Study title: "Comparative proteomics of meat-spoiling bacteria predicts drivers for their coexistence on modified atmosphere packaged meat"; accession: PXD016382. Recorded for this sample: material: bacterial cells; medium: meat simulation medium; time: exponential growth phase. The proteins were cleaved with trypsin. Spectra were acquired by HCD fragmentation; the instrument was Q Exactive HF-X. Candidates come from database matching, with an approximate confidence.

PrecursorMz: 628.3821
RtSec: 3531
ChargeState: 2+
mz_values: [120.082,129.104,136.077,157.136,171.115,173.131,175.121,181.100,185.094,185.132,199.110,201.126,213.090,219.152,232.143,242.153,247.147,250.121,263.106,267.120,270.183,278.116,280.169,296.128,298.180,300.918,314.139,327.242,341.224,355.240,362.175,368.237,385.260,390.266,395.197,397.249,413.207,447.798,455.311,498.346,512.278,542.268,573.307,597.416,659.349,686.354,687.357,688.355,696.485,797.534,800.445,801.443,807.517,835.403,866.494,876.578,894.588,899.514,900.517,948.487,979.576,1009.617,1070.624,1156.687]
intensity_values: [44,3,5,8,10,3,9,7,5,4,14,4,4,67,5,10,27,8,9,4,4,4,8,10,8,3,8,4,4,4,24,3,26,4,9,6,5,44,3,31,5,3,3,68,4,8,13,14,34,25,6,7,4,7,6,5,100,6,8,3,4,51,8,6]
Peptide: VFDPTVVLPLR
Probability: 99%
Elemental formula: C60H98N14O15
Theoretical neutral mass: 1254.7336 Da
Error: +12.8 ppm
Share of listed intensity explained: 79%
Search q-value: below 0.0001
Observed mass: 1254.750 Da
Ions assigned: 120.082 (immonium F) | 171.115 (int PT-CO) | 173.131 (int TV-CO) | 175.121 (y1) | 181.100 (int PT-H2O) | 185.094 (int DP-CO) | 199.110 (int PT) | 201.126 (int TV) | 213.090 (int DP) | 219.152 (a2) | 247.147 (b2) | 263.106 (int FD) | 280.169 (int PTV-H2O) | 296.128 (int DPT-H2O) | 298.180 (int PTV) | 314.139 (int DPT) | 362.175 (b3) | 368.237 (y3-NH3) | 385.260 (y3) | 390.266 (y7-H2O^2) | 397.249 (int PTVV) | 413.207 (int DPTV) | 447.798 (y8^2) | 498.346 (y4) | 542.268 (b5-H2O) | 597.416 (y5) | 659.349 (b6) | 696.485 (y6) | 797.534 (y7) | 876.578 (y8-H2O) | 894.588 (y8) | 1009.617 (y9) | 1156.687 (y10)